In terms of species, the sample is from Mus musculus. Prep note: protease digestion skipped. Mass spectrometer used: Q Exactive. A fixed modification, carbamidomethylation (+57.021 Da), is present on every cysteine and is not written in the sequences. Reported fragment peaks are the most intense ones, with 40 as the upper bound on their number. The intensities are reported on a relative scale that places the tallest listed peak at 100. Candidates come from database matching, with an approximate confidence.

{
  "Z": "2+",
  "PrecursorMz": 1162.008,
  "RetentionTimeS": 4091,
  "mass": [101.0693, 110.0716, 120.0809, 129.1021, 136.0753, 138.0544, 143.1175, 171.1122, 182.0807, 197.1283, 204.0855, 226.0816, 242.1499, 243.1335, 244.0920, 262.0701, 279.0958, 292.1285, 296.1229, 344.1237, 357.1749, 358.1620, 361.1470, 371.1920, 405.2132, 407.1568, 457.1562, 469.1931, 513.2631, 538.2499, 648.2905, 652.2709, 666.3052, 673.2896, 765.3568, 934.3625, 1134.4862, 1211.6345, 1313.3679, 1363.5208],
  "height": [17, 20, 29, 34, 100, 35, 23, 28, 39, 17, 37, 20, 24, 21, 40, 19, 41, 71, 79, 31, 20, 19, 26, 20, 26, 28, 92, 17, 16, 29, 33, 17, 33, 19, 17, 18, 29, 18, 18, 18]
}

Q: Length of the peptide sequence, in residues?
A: A total of 19 residues.

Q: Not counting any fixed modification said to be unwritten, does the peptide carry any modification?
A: None.

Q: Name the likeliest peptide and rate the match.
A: GIVDQCCTSICSLYQLENY
Posterior probability: 0.99

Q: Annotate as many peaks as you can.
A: imm Y at 136.0753 | y2 at 296.1229 | int. YQ at 292.1285 | y2-NH3 at 279.0958 | int. DQ at 244.0920 | y1 at 182.0807 | y5-H2O at 648.2905 | y5 at 666.3052 | y4 at 538.2499 | b10 at 1134.4862 | b2 at 171.1122 | y3-H2O at 407.1568 | int. LYQ at 405.2132 | int. QL at 242.1499 | a2 at 143.1175 | int. LE at 243.1335 | int. QLE at 371.1920 | int. LEN at 357.1749 | b6 at 673.2896 | b8 at 934.3625 | b12-H2O at 1363.5208 | imm Q at 101.0693 | b5 at 513.2631

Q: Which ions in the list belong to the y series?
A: y1, y2, y4 and y5.

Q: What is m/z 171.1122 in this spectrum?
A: m/z 171.1122 corresponds to b2, i.e. the first 2 residues (GI), charge 1+.

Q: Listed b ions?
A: b2, b5, b6, b8 and b10.